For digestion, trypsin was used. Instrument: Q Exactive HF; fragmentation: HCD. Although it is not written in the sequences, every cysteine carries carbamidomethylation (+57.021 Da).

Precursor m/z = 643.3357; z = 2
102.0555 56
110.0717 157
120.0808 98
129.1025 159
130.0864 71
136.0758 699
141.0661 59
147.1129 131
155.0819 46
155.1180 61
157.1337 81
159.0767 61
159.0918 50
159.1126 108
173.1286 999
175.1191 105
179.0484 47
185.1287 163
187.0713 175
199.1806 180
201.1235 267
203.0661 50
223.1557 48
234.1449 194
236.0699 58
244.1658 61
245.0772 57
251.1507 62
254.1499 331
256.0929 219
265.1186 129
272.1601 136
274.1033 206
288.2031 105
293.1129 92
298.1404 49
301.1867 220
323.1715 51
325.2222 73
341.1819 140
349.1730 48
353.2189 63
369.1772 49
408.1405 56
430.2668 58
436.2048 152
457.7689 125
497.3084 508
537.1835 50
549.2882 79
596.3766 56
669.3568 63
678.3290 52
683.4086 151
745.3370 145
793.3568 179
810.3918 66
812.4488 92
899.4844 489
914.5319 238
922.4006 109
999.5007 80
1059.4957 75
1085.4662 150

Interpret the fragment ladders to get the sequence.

The precursor sits at m/z 643.3357 with charge 2+, so the neutral mass is 1284.657 Da.

Starting from water plus a proton (19.018), the y series reads from the C-terminus:
y1 147.1129: +128.0951 = K
y2 244.1658: +97.0529 = P
y3 301.1867: +57.0209 = G
y5 497.3084: +196.1217 = a mass that would fit P + V
y6 596.3766: +99.0682 = V
y7 683.4086: +87.0320 = S
y8 812.4488: +129.0402 = E
y9 899.4844: +87.0356 = S
Step from the last y ion to MH+: 386.18 = a gap of unknown composition

The b ladder begins at 1.007 (a proton) and is read from the N-terminus:
b 187.0713: +186.0640 = a mass that would fit W, or A + D, or E + G
b 274.1033: +87.0320 = S

Given the precursor mass, the b ion at 274.1033 and the y ion at 899.4844 break bonds that are 113.08 apart: L/I

So far the sequence reads [186.0640 Da]SLSESV[196.1217 Da]GPK, with masses in place of the unread parts. Mass does not tell L from I, so L stands for either.

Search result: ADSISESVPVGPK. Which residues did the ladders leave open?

AD weighs 186.064, for the gap of 186.0640.
PV weighs 196.121, for the gap of 196.1217.
Total: 1284.656 Da calculated, 1284.657 Da from the precursor.

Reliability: confident, 99%
Fragment annotation:
y1 +K	147.1129
y2 +P	244.1658
y3 +G	301.1867
y5 +PV	497.3084
y6 +V	596.3766
y7 +S	683.4086
y8 +E	812.4488
y9 +S	899.4844
b2 +AD	187.0713
b3 +S	274.1033
y1-H2O	129.1025
y1-NH3	130.0864
b3-H2O	256.0929
b4-H2O	369.1772
a2	159.0767
PVG internal	254.1499
VPVG internal	353.2189
Imm-E	102.0555